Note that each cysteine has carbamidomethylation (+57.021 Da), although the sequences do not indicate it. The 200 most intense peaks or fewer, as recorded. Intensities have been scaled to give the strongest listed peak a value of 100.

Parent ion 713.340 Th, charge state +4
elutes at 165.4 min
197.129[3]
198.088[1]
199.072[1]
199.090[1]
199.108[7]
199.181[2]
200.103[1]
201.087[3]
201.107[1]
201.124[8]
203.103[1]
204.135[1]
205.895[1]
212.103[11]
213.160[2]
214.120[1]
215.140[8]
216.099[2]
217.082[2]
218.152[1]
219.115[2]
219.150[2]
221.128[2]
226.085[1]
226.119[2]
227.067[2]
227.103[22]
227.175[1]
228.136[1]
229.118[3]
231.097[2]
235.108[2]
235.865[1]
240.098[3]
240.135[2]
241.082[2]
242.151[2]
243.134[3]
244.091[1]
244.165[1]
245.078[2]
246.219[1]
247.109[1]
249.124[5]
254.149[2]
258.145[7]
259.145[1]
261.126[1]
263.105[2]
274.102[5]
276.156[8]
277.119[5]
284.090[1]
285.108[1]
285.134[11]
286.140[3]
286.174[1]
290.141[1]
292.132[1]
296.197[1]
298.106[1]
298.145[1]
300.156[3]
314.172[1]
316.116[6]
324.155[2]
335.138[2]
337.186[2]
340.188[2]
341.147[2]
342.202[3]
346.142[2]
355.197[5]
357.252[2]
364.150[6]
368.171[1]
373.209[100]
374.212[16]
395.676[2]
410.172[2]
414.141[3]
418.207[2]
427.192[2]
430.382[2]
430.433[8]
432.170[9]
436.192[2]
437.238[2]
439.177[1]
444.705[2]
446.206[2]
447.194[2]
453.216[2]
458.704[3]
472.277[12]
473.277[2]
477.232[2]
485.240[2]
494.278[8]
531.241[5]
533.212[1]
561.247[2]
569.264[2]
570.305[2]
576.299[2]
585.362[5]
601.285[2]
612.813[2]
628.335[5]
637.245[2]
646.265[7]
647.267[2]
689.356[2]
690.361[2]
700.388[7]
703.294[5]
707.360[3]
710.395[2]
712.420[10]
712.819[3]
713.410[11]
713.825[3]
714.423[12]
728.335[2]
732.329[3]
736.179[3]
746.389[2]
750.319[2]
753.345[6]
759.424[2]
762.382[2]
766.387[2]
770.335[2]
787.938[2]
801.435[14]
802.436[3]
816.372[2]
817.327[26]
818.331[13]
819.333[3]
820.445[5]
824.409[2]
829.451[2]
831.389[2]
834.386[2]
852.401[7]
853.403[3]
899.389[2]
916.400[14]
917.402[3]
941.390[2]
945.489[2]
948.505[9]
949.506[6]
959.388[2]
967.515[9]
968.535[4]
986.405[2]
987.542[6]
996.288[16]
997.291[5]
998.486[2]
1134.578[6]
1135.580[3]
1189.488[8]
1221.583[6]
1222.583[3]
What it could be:
1. EADRGGKFHM(+15.99)VDGNVSGEFTDLVPEK 0.90
Monoisotopic mass: 2849.3290 Da
Bond coverage: 11 of 25
Organism: Homo sapiens
Residues whose order the peaks leave open: E1-A2, R4-H9, M10-S16, G17-E18, E25-K26
Identified fragments:
- b2, 201.087
- y2-H2O, 258.145
- int(SGE), 274.102
- y2, 276.156
- b3-H2O, 298.106
- b3, 316.116
- int(FTD-H2O), 346.142
- y3-H2O, 355.197
- int(FTD), 364.150
- y3, 373.209
- y3 isotope, 374.212
- int(FHM(+15.99)), 432.170
- y4, 472.277
- y4 isotope, 473.277
- int(FTDL), 477.232
- int(FHM(+15.99)V), 531.241
- y5, 585.362
- y6, 700.388
- y7, 801.435
- y7 isotope, 802.436
- y8, 948.505
- y8 isotope, 949.506
- b9, 998.486
- y10, 1134.578
- y10 isotope, 1135.580

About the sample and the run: Sample organism: Homo sapiens. The study compares proteomes of primary endometrial stromal cells to understand the molecular changes of endometriosis. Ectopic stromal cells from endometriotic lesions, eutopic stromal cells from women with endometriosis and eutopic stromal cells from control women were cultured and quantified against a spike-in SILAC standard. Each sample was fractionated and measured in several runs. The sample: material: eutopic endometrial stromal cells; method: SILAC spike-in standard, Q Exactive LC-MS/MS. Frag. method: HCD.